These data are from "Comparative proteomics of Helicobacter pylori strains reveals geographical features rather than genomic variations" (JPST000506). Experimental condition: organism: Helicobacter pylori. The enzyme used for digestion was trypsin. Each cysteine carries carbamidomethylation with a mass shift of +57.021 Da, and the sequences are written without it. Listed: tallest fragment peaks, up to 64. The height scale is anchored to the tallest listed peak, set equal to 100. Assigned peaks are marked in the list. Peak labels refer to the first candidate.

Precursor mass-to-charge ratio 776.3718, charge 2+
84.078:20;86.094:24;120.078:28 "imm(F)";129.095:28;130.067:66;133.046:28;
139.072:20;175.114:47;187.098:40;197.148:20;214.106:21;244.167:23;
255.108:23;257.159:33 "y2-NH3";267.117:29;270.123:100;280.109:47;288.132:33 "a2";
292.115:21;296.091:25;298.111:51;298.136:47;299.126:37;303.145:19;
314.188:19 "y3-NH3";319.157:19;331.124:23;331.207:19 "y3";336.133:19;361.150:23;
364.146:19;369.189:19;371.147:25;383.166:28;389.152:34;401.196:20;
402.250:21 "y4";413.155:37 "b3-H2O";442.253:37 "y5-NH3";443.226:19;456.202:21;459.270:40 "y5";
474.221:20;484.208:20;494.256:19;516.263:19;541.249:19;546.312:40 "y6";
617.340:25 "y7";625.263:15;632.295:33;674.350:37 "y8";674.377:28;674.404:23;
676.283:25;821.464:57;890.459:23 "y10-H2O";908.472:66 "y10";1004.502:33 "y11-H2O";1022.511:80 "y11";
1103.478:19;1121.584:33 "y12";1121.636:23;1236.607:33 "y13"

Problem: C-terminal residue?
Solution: R = arginine.

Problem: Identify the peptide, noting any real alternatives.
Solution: EWDVNSFGASGAGVR, probability 99%